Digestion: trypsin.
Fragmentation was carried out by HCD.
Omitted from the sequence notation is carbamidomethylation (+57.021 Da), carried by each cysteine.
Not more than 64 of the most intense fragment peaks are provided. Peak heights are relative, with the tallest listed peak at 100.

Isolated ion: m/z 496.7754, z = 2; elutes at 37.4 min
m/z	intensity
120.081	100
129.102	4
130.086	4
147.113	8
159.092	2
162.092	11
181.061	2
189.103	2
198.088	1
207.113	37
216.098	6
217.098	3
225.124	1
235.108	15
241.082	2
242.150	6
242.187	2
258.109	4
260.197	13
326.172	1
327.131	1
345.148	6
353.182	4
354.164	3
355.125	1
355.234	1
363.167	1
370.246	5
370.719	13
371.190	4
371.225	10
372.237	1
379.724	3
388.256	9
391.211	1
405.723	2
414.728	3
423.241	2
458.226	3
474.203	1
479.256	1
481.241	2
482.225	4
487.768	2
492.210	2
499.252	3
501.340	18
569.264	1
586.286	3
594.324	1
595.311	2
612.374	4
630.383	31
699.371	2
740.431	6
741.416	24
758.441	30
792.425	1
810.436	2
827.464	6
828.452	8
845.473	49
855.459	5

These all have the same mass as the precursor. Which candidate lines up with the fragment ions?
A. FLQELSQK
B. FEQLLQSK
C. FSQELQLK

C, sequence FSQELQLK. How many b and y ions does each candidate match? 3 for A, 3 for B and 12 for C.

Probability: 99%
Annotated peaks: 147.113: y1; 260.197: y2; 388.256: y3; 501.340: y4; 630.383: y5; 758.441: y6; 379.724: y6^2; 845.473: y7; 423.241: y7^2; 235.108: b2; 363.167: b3; 492.210: b4; 129.102: y1-H2O; 130.086: y1-NH3; 242.187: y2-H2O; 370.246: y3-H2O; 371.225: y3-NH3; 612.374: y5-H2O; 740.431: y6-H2O; 741.416: y6-NH3; 370.719: y6-H2O^2; 827.464: y7-H2O; 828.452: y7-NH3; 414.728: y7-NH3^2; 217.098: b2-H2O; 474.203: b4-H2O; 207.113: a2; 487.768: p-H2O^2; 198.088: int SQ-H2O; 216.098: int SQ; 242.150: int LQ; 258.109: int QE; 355.234: int LQL; 458.226: int SQEL; 499.252: int QELQ; 120.081: F immonium